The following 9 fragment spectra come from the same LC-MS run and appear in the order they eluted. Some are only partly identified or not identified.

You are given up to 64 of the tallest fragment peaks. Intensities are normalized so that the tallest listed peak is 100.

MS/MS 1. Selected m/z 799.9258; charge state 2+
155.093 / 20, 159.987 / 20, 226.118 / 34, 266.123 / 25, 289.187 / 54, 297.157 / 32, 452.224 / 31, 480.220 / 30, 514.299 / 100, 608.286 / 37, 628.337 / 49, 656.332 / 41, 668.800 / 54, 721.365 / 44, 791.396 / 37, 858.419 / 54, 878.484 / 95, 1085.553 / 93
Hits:
- GVGEHQLHINPQAAK - tentative
- GVGEHQIHINPQAAK - tentative
The sequence fits with Ile and with Leu.
Assigned peaks (top candidate):
155.093 / 20 ?, 159.987 / 20 ?, 226.118 / 34 internal-PQ, 266.123 / 25 internal-HQ, 289.187 / 54 y3, 297.157 / 32 internal-PQA, 452.224 / 31 a5, 480.220 / 30 b5, 514.299 / 100 y5, 608.286 / 37 b6, 628.337 / 49 y6, 656.332 / 41 ?, 668.800 / 54 ?, 721.365 / 44 b7, 791.396 / 37 ?, 858.419 / 54 b8, 878.484 / 95 y8, 1085.553 / 93 b10

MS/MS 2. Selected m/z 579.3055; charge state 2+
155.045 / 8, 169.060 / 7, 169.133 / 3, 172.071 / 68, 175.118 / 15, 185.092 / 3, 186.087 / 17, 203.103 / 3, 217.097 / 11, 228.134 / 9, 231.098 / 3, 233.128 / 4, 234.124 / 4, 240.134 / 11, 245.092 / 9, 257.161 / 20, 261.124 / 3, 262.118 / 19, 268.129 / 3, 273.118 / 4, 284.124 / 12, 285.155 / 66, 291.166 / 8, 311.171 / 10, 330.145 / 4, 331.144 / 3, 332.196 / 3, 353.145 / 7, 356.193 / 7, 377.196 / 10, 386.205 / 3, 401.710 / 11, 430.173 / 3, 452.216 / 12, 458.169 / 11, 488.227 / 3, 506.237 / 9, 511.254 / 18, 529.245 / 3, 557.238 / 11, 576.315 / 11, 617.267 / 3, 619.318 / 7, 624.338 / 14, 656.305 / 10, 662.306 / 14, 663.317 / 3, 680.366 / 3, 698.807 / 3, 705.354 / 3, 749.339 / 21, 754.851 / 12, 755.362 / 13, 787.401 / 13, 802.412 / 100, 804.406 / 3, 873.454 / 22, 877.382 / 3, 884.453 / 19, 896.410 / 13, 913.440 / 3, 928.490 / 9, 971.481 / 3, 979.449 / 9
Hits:
- GNLAPEGC[Propionamide]VVK - tentative
Assigned peaks:
155.045 / 8 b2-NH3, 169.060 / 7 ?, 169.133 / 3 ?, 172.071 / 68 b2, 175.118 / 15 ?, 185.092 / 3 ?, 186.087 / 17 ?, 203.103 / 3 ?, 217.097 / 11 ?, 228.134 / 9 internal-NL, 231.098 / 3 ?, 233.128 / 4 ?, 234.124 / 4 ?, 240.134 / 11 ?, 245.092 / 9 ?, 257.161 / 20 a3, 261.124 / 3 ?, 262.118 / 19 ?, 268.129 / 3 b3-NH3, 273.118 / 4 ?, 284.124 / 12 internal-PEG, 285.155 / 66 b3, 291.166 / 8 ?, 311.171 / 10 ?, 330.145 / 4 ?, 331.144 / 3 internal-GC[Propionamide]V, 332.196 / 3 ?, 353.145 / 7 ?, 356.193 / 7 b4, 377.196 / 10 ?, 386.205 / 3 ?, 401.710 / 11 y7 2+, 430.173 / 3 ?, 452.216 / 12 ?, 458.169 / 11 internal-PEGC[Propionamide], 488.227 / 3 ?, 506.237 / 9 ?, 511.254 / 18 ?, 529.245 / 3 ?, 557.238 / 11 internal-PEGC[Propionamide]V, 576.315 / 11 y5, 617.267 / 3 ?, 619.318 / 7 ?, 624.338 / 14 ?, 656.305 / 10 internal-PEGC[Propionamide]VV, 662.306 / 14 ?, 663.317 / 3 ?, 680.366 / 3 ?, 698.807 / 3 ?, 705.354 / 3 y6, 749.339 / 21 ?, 754.851 / 12 ?, 755.362 / 13 ?, 787.401 / 13 ?, 802.412 / 100 y7, 804.406 / 3 ?, 873.454 / 22 y8, 877.382 / 3 ?, 884.453 / 19 ?, 896.410 / 13 ?, 913.440 / 3 ?, 928.490 / 9 ?, 971.481 / 3 ?, 979.449 / 9 ?

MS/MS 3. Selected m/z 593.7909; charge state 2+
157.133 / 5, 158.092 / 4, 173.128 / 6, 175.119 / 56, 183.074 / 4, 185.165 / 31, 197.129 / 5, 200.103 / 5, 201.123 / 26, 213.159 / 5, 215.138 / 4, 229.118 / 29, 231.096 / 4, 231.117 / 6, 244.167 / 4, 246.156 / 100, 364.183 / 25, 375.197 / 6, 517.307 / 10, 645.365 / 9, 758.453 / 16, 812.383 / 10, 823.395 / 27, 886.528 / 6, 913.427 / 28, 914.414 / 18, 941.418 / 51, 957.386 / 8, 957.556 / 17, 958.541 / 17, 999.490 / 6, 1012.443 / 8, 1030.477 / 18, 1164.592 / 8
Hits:
- VIEYGVEEAR with a sodium ion in place of a proton (+21.982 Da) (unlocalised) - fairly confident
Assigned peaks:
157.133 / 5 ?, 158.092 / 4 y1-NH3, 173.128 / 6 ?, 175.119 / 56 y1, 183.074 / 4 ?, 185.165 / 31 a2, 197.129 / 5 ?, 200.103 / 5 ?, 201.123 / 26 internal-VE-CO, 213.159 / 5 b2, 215.138 / 4 ?, 229.118 / 29 internal-VE, 231.096 / 4 ?, 231.117 / 6 ?, 244.167 / 4 ?, 246.156 / 100 y2, 364.183 / 25 b3, 375.197 / 6 y3, 517.307 / 10 ?, 645.365 / 9 ?, 758.453 / 16 ?, 812.383 / 10 b7, 823.395 / 27 y7, 886.528 / 6 ?, 913.427 / 28 a8, 914.414 / 18 ?, 941.418 / 51 b8, 957.386 / 8 y8-NH3, 957.556 / 17 ?, 958.541 / 17 ?, 999.490 / 6 ?, 1012.443 / 8 ?, 1030.477 / 18 ?, 1164.592 / 8 ?

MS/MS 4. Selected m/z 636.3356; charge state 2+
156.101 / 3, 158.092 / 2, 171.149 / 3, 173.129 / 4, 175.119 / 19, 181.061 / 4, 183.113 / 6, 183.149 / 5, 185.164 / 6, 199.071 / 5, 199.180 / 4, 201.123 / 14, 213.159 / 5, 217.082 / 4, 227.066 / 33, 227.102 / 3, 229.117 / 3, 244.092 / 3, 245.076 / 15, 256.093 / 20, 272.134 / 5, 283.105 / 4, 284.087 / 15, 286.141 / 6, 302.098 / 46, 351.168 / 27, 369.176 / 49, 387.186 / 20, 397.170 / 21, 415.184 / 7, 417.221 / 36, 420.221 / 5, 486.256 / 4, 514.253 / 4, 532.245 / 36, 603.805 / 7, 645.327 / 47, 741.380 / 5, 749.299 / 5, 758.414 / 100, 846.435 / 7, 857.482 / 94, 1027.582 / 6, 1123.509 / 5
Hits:
- EDGIVLIDQNR - confident
Calculated monoisotopic mass: 1270.6517 Da
Bond coverage: 8 of 10
Residues whose order the peaks leave open: E1-D2, Q9-N10
Assigned peaks:
156.101 / 3 ?, 158.092 / 2 y1-NH3, 171.149 / 3 ?, 173.129 / 4 ?, 175.119 / 19 y1, 181.061 / 4 ?, 183.113 / 6 ?, 183.149 / 5 ?, 185.164 / 6 internal-IV-CO, 199.071 / 5 ?, 199.180 / 4 ?, 201.123 / 14 internal-ID-CO, 213.159 / 5 internal-IV, 217.082 / 4 a2, 227.066 / 33 b2-H2O, 227.102 / 3 ?, 229.117 / 3 internal-ID, 244.092 / 3 internal-DQ, 245.076 / 15 b2, 256.093 / 20 ?, 272.134 / 5 y2-NH3, 283.105 / 4 ?, 284.087 / 15 b3-H2O, 286.141 / 6 internal-DGI, 302.098 / 46 b3, 351.168 / 27 ?, 369.176 / 49 ?, 387.186 / 20 a4, 397.170 / 21 b4-H2O, 415.184 / 7 b4, 417.221 / 36 y3, 420.221 / 5 ?, 486.256 / 4 a5, 514.253 / 4 b5, 532.245 / 36 y4, 603.805 / 7 ?, 645.327 / 47 y5, 741.380 / 5 y6-NH3, 749.299 / 5 ?, 758.414 / 100 y6, 846.435 / 7 ?, 857.482 / 94 y7, 1027.582 / 6 y9, 1123.509 / 5 ?

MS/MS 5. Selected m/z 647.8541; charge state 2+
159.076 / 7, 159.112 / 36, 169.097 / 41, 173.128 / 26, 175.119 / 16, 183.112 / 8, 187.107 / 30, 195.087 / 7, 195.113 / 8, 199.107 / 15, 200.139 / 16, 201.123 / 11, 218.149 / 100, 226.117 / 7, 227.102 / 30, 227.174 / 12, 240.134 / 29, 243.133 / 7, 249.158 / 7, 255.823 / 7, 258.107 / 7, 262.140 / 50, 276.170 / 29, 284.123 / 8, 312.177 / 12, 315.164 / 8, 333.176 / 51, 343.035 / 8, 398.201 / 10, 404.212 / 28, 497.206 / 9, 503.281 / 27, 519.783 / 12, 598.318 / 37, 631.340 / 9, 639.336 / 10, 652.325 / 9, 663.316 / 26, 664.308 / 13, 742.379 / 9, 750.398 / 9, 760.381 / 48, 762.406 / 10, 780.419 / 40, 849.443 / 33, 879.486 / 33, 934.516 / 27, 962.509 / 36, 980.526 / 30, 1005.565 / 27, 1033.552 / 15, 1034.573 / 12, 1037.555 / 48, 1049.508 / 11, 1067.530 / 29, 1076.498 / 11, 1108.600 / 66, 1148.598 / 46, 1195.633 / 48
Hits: no reliable match

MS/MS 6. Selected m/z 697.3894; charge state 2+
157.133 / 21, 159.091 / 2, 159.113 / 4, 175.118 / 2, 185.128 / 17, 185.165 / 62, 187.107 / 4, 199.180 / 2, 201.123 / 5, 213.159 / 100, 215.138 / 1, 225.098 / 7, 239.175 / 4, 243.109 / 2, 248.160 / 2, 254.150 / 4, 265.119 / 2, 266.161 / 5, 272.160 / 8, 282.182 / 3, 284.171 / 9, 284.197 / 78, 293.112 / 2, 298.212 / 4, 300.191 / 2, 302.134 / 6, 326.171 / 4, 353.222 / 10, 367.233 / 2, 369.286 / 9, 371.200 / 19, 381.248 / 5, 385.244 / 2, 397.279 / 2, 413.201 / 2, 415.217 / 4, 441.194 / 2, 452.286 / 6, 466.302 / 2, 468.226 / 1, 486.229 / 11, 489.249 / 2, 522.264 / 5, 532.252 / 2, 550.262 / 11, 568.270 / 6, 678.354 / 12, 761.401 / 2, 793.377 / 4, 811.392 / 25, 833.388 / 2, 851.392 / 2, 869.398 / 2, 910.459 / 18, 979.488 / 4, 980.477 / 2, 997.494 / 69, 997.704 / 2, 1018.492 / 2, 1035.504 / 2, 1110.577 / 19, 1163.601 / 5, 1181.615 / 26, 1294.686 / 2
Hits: no peptide assigned

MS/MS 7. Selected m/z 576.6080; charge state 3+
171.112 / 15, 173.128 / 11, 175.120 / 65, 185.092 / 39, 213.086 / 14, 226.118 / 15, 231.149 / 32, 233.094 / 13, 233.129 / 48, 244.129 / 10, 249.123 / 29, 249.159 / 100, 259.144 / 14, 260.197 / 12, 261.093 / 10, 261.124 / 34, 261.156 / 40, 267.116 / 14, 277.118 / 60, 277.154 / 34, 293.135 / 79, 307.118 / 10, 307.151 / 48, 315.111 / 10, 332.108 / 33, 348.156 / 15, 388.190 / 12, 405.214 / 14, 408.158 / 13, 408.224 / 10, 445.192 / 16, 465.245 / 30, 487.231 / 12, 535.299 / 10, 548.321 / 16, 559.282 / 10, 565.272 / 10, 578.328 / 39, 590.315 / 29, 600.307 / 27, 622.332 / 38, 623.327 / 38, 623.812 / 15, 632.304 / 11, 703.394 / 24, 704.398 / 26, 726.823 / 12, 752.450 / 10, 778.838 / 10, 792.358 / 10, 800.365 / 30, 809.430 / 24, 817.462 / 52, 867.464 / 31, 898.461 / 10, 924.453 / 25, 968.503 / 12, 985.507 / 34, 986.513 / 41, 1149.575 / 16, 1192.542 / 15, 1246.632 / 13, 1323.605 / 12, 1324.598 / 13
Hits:
- KFEMYNDTVLGFNK with a sodium ion in place of a proton (+21.982 Da) (unlocalised) - fairly confident
Source protein: Nitrite oxidoreductase beta subunit (nxrB, U6BKS5)
Assigned peaks:
171.112 / 15 ?, 173.128 / 11 ?, 175.120 / 65 ?, 185.092 / 39 ?, 213.086 / 14 ?, 226.118 / 15 ?, 231.149 / 32 ?, 233.094 / 13 ?, 233.129 / 48 y4 2+, 244.129 / 10 y2-NH3, 249.123 / 29 ?, 249.159 / 100 ?, 259.144 / 14 b2-NH3, 260.197 / 12 ?, 261.093 / 10 ?, 261.124 / 34 ?, 261.156 / 40 y2, 267.116 / 14 ?, 277.118 / 60 ?, 277.154 / 34 ?, 293.135 / 79 ?, 307.118 / 10 ?, 307.151 / 48 ?, 315.111 / 10 ?, 332.108 / 33 ?, 348.156 / 15 ?, 388.190 / 12 b3-NH3, 405.214 / 14 b3, 408.158 / 13 ?, 408.224 / 10 y3, 445.192 / 16 ?, 465.245 / 30 y4, 487.231 / 12 ?, 535.299 / 10 ?, 548.321 / 16 ?, 559.282 / 10 ?, 565.272 / 10 ?, 578.328 / 39 y5, 590.315 / 29 ?, 600.307 / 27 ?, 622.332 / 38 ?, 623.327 / 38 ?, 623.812 / 15 ?, 632.304 / 11 ?, 703.394 / 24 ?, 704.398 / 26 ?, 726.823 / 12 y12 2+, 752.450 / 10 ?, 778.838 / 10 ?, 792.358 / 10 ?, 800.365 / 30 y13 2+, 809.430 / 24 ?, 817.462 / 52 ?, 867.464 / 31 ?, 898.461 / 10 ?, 924.453 / 25 ?, 968.503 / 12 ?, 985.507 / 34 ?, 986.513 / 41 ?, 1149.575 / 16 ?, 1192.542 / 15 y10, 1246.632 / 13 ?, 1323.605 / 12 y11, 1324.598 / 13 y11 isotope

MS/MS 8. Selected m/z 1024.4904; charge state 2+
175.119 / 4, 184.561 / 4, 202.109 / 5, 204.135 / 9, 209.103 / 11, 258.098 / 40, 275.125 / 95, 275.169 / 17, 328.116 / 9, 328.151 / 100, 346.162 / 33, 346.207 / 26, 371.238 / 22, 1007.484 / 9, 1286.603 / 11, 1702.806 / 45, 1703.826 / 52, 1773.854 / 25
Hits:
- HHAPYGVFEGMTIFDAGAK - fairly confident
Calculated monoisotopic mass: 2046.9622 Da
Bond coverage: 5 of 18
Residues whose order the peaks leave open: P4-V7, F8-D15, G17-K19
Assigned peaks:
175.119 / 4 ?, 184.561 / 4 ?, 202.109 / 5 ?, 204.135 / 9 ?, 209.103 / 11 internal-HA, 258.098 / 40 ?, 275.125 / 95 b2, 275.169 / 17 y3, 328.116 / 9 ?, 328.151 / 100 b3-H2O, 346.162 / 33 b3, 346.207 / 26 y4, 371.238 / 22 ?, 1007.484 / 9 ?, 1286.603 / 11 y12, 1702.806 / 45 y16, 1703.826 / 52 ?, 1773.854 / 25 y17

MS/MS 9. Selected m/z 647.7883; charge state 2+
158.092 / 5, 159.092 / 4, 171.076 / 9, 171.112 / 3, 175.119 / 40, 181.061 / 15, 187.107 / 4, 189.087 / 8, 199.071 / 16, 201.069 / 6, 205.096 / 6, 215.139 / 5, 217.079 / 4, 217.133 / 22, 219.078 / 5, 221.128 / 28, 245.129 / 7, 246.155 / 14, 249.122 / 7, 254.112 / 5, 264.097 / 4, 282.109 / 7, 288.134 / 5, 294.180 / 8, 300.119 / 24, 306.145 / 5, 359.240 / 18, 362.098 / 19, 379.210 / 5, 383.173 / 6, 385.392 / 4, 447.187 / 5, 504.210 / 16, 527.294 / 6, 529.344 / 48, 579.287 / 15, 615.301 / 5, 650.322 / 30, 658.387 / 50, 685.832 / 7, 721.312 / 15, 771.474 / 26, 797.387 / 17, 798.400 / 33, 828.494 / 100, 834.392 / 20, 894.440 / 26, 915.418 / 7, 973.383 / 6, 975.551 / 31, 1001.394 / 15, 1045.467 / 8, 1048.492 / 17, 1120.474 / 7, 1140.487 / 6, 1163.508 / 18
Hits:
- MDDVIFEEFK with a sodium ion in place of a proton (+21.982 Da); the site is not settled - tentative
Assigned peaks:
158.092 / 5 ?, 159.092 / 4 ?, 171.076 / 9 ?, 171.112 / 3 ?, 175.119 / 40 ?, 181.061 / 15 ?, 187.107 / 4 ?, 189.087 / 8 ?, 199.071 / 16 ?, 201.069 / 6 ?, 205.096 / 6 ?, 215.139 / 5 ?, 217.079 / 4 ?, 217.133 / 22 ?, 219.078 / 5 a2, 221.128 / 28 ?, 245.129 / 7 ?, 246.155 / 14 ?, 249.122 / 7 ?, 254.112 / 5 ?, 264.097 / 4 ?, 282.109 / 7 ?, 288.134 / 5 ?, 294.180 / 8 y2, 300.119 / 24 ?, 306.145 / 5 ?, 359.240 / 18 ?, 362.098 / 19 b3, 379.210 / 5 ?, 383.173 / 6 ?, 385.392 / 4 ?, 447.187 / 5 ?, 504.210 / 16 ?, 527.294 / 6 ?, 529.344 / 48 ?, 579.287 / 15 ?, 615.301 / 5 ?, 650.322 / 30 ?, 658.387 / 50 ?, 685.832 / 7 ?, 721.312 / 15 b6, 771.474 / 26 ?, 797.387 / 17 ?, 798.400 / 33 ?, 828.494 / 100 ?, 834.392 / 20 y6, 894.440 / 26 ?, 915.418 / 7 ?, 973.383 / 6 a8, 975.551 / 31 ?, 1001.394 / 15 b8, 1045.467 / 8 ?, 1048.492 / 17 y8, 1120.474 / 7 ?, 1140.487 / 6 ?, 1163.508 / 18 y9

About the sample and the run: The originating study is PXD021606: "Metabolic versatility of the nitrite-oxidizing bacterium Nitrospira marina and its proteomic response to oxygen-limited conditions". Biological source: Nitrospira marina Nb-295. Nitrospira marina Nb-295 genome was analysed and its physiology tested; the proteome was compared between cultures grown at atmospheric O2 (~200 µM) and O2-limiting conditions (~5.6 µM). Cells were harvested in exponential growth from replicate cultures of each treatment and analysed by shotgun proteomics with spectral counting. Sample details: strain: Nb-295; material: cells. The proteins had been digested by trypsin. Mass spectrometer used: Q Exactive.